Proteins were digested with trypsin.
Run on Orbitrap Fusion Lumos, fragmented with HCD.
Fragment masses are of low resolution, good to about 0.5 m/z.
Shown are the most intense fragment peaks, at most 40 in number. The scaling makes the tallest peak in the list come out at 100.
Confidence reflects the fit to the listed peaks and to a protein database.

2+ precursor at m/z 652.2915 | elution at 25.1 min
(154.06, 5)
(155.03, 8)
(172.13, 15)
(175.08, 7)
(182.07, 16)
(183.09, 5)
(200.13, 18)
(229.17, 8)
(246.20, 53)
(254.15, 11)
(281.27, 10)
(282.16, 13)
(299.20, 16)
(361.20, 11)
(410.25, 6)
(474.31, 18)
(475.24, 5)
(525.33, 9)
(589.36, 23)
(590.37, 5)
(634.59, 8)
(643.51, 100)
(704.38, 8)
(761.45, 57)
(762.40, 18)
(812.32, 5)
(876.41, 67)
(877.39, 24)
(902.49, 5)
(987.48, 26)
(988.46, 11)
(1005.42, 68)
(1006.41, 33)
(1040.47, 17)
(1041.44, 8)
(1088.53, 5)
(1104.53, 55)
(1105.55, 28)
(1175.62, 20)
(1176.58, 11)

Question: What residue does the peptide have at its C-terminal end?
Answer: Arginine, symbol R.

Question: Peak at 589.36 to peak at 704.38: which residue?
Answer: The residue matching the gap of 115.02 is aspartate (D), residue mass 115.03.

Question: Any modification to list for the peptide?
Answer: None to report.

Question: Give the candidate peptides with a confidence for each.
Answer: QAVEDGDDLDAR
Probability: 0.99

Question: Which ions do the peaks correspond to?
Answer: precursor-H2O^2 = 643.51 | y9 = 1005.42 | y8 = 876.41 | y7 = 761.45 | y10 = 1104.53 | y2 = 246.20 | y9 13C = 1006.41 | y10 13C = 1105.55 | y9-H2O = 987.48 | y8 13C = 877.39 | y5 = 589.36 | y11 = 1175.62 | y4 = 474.31 | b2 = 200.13 | y7 13C = 762.40 | b10-H2O = 1040.47 | b3 = 299.20 | b2-H2O = 182.07 | a2 = 172.13 | b3-NH3 = 282.16 | y11 13C = 1176.58 | y3 = 361.20 | b3-H2O = 281.27 | b5-H2O = 525.33 | y2-NH3 = 229.17 | y6 = 704.38 | y1 = 175.08 | b4-H2O = 410.25 | b8-H2O = 812.32 | y5 13C = 590.37 | y4 13C = 475.24

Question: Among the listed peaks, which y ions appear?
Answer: y1, y2, y3, y4, y5, y6, y7, y8, y9, y10 and y11.

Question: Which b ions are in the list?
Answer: b2 and b3.

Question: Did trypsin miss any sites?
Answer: No.

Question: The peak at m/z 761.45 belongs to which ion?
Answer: It is y7 at m/z 761.45: the last 7 residues (GDDLDAR), charge 1+.